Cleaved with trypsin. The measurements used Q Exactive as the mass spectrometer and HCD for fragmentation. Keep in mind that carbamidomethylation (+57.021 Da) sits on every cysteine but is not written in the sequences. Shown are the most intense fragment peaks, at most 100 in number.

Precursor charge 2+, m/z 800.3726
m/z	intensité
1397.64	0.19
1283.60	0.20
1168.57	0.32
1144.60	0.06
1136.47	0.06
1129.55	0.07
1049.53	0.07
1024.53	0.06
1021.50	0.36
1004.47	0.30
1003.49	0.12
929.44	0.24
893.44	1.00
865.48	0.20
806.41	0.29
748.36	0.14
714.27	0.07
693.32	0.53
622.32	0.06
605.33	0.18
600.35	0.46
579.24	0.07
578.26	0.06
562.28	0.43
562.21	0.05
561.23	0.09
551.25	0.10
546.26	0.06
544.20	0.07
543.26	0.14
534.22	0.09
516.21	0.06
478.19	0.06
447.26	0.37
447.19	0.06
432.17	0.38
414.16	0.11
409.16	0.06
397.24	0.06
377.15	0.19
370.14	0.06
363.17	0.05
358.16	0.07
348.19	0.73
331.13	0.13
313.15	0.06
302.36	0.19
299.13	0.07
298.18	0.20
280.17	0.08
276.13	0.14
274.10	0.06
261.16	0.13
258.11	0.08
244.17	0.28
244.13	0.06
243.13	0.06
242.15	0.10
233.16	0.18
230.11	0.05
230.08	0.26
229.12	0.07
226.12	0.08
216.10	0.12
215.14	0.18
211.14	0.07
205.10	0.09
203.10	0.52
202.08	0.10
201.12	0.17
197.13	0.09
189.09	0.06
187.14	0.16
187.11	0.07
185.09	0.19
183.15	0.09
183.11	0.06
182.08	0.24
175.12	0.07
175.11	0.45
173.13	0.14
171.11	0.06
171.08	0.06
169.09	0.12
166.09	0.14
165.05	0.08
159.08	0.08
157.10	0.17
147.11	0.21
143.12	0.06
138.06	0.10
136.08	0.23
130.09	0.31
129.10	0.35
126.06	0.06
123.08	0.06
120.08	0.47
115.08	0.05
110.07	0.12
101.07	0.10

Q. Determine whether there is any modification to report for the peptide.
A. No modifications to list.

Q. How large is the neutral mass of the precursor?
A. Neutral mass: 1598.731 Da; formula: (m/z − 1.00728) × 2.

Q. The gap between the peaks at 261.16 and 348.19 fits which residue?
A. Measured gap 87.03 versus residue mass 87.03: a match to serine (S).

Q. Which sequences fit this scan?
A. TTNDFQSLMDVSNK
Confidence: confident

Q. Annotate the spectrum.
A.
* 101.07 = imm Q
* 120.08 = imm F
* 129.10 = y1-H2O
* 130.09 = y1-NH3
* 147.11 = y1
* 173.13 = internal SL-CO
* 175.11 = a2
* 183.11 = internal SL-H2O
* 185.09 = b2-H2O
* 187.11 = internal VS
* 201.12 = internal SL
* 202.08 = internal SN
* 203.10 = b2
* 216.10 = internal TN
* 230.08 = internal ND
* 244.13 = y2-NH3
* 261.16 = y2
* 276.13 = internal FQ
* 299.13 = b3-H2O
* 331.13 = internal TND
* 348.19 = y3
* 363.17 = internal FQS
* 377.15 = internal NDF
* 414.16 = b4-H2O
* 432.17 = b4
* 447.19 = internal SLMD
* 447.26 = y4
* 478.19 = internal TNDF
* 551.25 = a5
* 561.23 = b5-H2O
* 562.21 = b5-NH3
* 562.28 = y5
* 579.24 = b5
* 693.32 = y6
* 806.41 = y7
* 893.44 = y8
* 1003.49 = y9-H2O
* 1004.47 = y9-NH3
* 1021.50 = y9
* 1168.57 = y10
* 1283.60 = y11
* 1397.64 = y12

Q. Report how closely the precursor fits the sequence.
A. Calculation gives m/z 800.3696, hence an error of +3.8 ppm.